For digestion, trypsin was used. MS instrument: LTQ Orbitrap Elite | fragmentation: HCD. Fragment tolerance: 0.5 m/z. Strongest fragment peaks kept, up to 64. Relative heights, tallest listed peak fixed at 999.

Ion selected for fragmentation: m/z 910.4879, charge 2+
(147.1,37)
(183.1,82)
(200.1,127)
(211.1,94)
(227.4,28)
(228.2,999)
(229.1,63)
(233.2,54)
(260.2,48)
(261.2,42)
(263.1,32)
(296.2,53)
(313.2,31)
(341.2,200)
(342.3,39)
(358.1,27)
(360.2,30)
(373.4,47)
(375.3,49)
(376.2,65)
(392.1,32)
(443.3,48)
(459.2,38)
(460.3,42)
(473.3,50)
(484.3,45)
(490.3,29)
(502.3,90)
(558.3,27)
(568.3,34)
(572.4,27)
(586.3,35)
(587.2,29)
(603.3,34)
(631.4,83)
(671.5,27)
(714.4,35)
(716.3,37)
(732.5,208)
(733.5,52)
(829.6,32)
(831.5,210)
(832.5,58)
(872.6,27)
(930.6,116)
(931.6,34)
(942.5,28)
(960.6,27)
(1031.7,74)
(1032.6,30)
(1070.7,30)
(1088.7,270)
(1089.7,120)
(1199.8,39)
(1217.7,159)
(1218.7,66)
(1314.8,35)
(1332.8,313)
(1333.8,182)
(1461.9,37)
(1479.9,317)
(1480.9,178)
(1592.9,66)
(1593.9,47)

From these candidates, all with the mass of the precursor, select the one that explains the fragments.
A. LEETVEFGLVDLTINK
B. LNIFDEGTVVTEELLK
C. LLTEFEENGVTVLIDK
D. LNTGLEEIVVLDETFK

Choose B, LNIFDEGTVVTEELLK. Looking at matched b and y ions, we get 4 for A, 17 for B, 7 for C and 3 for D.

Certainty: firm, 99%
Fragment matches: 147.1: y1; 200.1: a2; 211.1: b2-17; 228.2: b2; 260.2: y2; 313.2: a3; 341.2: b3; 373.4: y3; 460.3: a4; 502.3: y4; 586.3: b5-17; 603.3: b5; 631.4: y5; 732.5: y6 or b6; 831.5: y7; 832.5: y7+i; 872.6: b8-18; 930.6: y8; 931.6: y8+i; 1031.7: y9; 1032.6: y9+i; 1088.7: y10; 1089.7: y10+i; 1199.8: y11-18; 1217.7: y11; 1218.7: y11+i; 1314.8: y12-18; 1332.8: y12; 1333.8: y12+i; 1461.9: y13-18; 1479.9: y13; 1480.9: y13+i; 1592.9: y14; 1593.9: y14+i